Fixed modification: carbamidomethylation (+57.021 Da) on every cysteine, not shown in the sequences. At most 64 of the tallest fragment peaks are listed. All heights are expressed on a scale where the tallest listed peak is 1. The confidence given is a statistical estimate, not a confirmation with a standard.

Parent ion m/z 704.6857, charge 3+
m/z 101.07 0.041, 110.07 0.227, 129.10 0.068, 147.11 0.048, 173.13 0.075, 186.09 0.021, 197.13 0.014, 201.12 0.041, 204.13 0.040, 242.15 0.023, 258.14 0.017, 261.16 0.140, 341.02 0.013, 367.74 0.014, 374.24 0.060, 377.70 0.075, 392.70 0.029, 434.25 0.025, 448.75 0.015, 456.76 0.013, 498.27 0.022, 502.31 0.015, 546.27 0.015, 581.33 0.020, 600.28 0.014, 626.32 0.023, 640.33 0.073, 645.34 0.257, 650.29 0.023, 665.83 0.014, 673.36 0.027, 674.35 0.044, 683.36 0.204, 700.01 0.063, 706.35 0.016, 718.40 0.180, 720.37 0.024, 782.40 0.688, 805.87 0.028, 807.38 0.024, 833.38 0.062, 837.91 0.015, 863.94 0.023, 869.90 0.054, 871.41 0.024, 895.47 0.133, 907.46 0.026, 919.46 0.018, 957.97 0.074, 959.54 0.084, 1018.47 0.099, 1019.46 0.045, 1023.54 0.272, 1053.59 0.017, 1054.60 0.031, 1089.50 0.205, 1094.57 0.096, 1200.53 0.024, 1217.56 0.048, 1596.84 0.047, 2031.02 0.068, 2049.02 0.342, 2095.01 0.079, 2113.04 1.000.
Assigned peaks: {"y(1) +K": 147.11, "y(2) +G": 204.13, "y(3) +G": 261.16, "y(4) +I": 374.24, "y(7) +GNQ": 673.36, "y(8) +C": 833.38, "y(10) +GQ": 1018.47, "y(11) +A": 1089.50, "y(12) +Q": 1217.56, "y(13)(2+) +I": 665.83, "b(4)": 546.27, "b(5) +V": 645.34, "b(6) +H": 782.40, "b(7) +I": 895.47, "b(8) +Q": 1023.54, "b(9) +A": 1094.57, "b(11)(2+) +GQ": 640.33, "b(14)(2+) +CGN": 805.87, "b(15)(2+) +Q": 869.90, "y(1)-18": 129.10, "y(12)-17": 1200.53, "b(6)-64": 718.40, "b(8)-64": 959.54, "int(GQ)": 186.09, "int(IQ)": 242.15, "Imm-Q": 101.07, "Imm-H": 110.07}
Candidate sequences:
1) M[Oxidation]REIVHIQAGQCGNQIGGK [99%]
Modifications: oxidation on M1
Molecular formula: C86H146N30O28S2
Theoretical neutral mass: 2111.0364 Da
Precursor mass error: -0.5 ppm
Bond coverage: 13 of 18
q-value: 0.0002
Stretches of unproven order: M1-I4, G10-Q11, G13-N14

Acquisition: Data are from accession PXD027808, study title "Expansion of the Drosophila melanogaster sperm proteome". The biological source of the sample is Drosophila melanogaster. Peptides were generated by digestion with trypsin. Instrument for these spectra: Q Exactive.